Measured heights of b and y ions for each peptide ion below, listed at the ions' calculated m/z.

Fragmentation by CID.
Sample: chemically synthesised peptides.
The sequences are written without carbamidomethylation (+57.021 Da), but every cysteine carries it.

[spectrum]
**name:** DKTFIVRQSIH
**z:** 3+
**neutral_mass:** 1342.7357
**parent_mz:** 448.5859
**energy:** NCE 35
mz,Height,Ion
156.077,19.2,y1
244.129,9.6,b2
345.177,4.3,b3
370.214,3.2,y6++
426.756,10.6,y7++
430.753,3.2,b7++
492.245,1.1,b4
500.290,29.8,y8++
538.298,4.3,b9++
550.814,100.0,y9++
594.840,12.8,b10++
605.329,2.1,b5
614.862,2.1,y10++
640.353,2.1,y5
739.421,1.1,y6
852.505,1.1,y7

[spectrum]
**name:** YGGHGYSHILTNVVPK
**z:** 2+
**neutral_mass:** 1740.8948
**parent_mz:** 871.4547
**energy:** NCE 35
mz,Height,Ion
244.166,2.0,y2
343.234,5.0,y3
415.172,5.0,b4
442.302,1.0,y4
472.194,5.0,b5
543.262,2.0,b10++
554.330,1.0,y10++
556.345,4.0,y5
635.257,12.0,b6
650.807,19.0,b12++
657.393,8.0,y6
664.372,2.0,y12++
700.341,61.0,b13++
722.289,6.0,b7
732.902,9.0,y13++
749.875,37.0,b14++
761.412,11.0,y14++
770.477,12.0,y7
789.923,4.0,y15++
798.402,5.0,b15++
859.348,5.0,b8
883.561,4.0,y8
972.432,15.0,b9
1020.620,10.0,y9
1085.516,12.0,b10
1107.652,18.0,y10
1186.564,4.0,b11
1270.715,6.0,y11
1300.607,4.0,b12
1327.737,15.0,y12
1399.675,17.0,b13
1498.744,100.0,b14

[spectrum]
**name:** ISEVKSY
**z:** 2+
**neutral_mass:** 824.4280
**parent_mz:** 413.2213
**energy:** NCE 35
mz,Height,Ion
182.081,16.0,y1
201.123,46.0,b2
269.113,5.0,y2
313.163,5.0,y5++
322.684,4.0,b6++
330.166,4.0,b3
356.679,5.0,y6++
397.208,12.0,y3
429.234,6.0,b4
496.277,22.0,y4
557.329,3.0,b5
625.319,100.0,y5
644.361,7.0,b6
712.351,55.0,y6

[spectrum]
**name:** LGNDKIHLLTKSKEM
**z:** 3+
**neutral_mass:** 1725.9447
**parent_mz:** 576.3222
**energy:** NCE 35
mz,Height,Ion
247.618,100.0,y4++
389.714,7.7,b7++
400.183,5.1,b4
418.731,2.6,y7++
446.256,10.3,b8++
475.273,10.3,y8++
494.228,15.4,y4
502.798,17.9,b9++
528.278,5.1,b5
543.802,43.6,y9++
553.322,5.1,b10++
600.344,2.6,y10++
617.369,2.6,b11++
622.323,7.7,y5
641.362,5.1,b6
660.885,7.7,b12++
664.392,10.3,y11++
721.905,2.6,y12++
723.371,23.1,y6
724.933,17.9,b13++
778.421,20.5,b7
789.454,12.8,b14++
807.438,20.5,y14++
836.455,41.0,y7
891.505,5.1,b8
949.539,5.1,y8

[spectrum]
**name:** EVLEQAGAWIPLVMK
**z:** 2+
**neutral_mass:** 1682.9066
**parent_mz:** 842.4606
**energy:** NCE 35
mz,Height,Ion
278.153,6.0,y2
342.202,2.0,b3
377.222,4.0,y3
471.245,3.0,b4
490.306,1.0,y4
543.312,2.0,y10++
587.359,100.0,y5
599.304,7.0,b5
607.342,2.0,y11++
670.341,21.0,b6
671.863,10.0,y12++
700.443,36.0,y6
727.362,7.0,b7
728.405,17.0,y13++
777.939,3.0,y14++
798.399,28.0,b8
886.522,43.0,y7
957.559,12.0,y8
984.479,24.0,b9
1014.581,46.0,y9
1085.618,21.0,y10
1097.563,54.0,b10
1213.676,12.0,y11
1307.699,5.0,b12
1342.719,4.0,y12
1406.768,9.0,b13
1537.808,3.0,b14

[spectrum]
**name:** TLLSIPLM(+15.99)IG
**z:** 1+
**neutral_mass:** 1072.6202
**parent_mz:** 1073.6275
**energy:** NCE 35
mz,Height,Ion
336.159,2.0,y3
528.339,2.0,b5
546.296,100.0,y5
625.392,2.0,b6
659.380,6.0,y6
738.476,2.0,b7
746.412,4.0,y7
859.496,4.0,y8
885.511,16.0,b8
998.595,28.0,b9

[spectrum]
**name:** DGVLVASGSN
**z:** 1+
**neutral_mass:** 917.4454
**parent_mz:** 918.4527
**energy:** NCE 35
mz,Height,Ion
272.124,2.0,b3
364.146,2.0,y4
385.208,2.0,b4
435.183,24.0,y5
484.277,26.0,b5
534.252,14.0,y6
555.314,52.0,b6
642.346,30.0,b7
647.336,16.0,y7
699.367,25.0,b8
746.404,3.0,y8
786.399,100.0,b9
803.426,1.0,y9

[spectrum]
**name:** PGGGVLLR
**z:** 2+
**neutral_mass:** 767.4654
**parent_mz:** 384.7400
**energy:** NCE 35
mz,Height,Ion
155.081,23.0,b2
175.119,22.0,y1
212.103,11.0,b3
250.681,8.0,y4++
269.124,19.0,b4
279.192,3.0,y5++
288.203,24.0,y2
307.703,4.0,y6++
336.214,2.0,y7++
368.193,76.0,b5
401.287,91.0,y3
481.277,16.0,b6
500.355,23.0,y4
557.377,26.0,y5
594.361,11.0,b7
614.398,100.0,y6
671.420,6.0,y7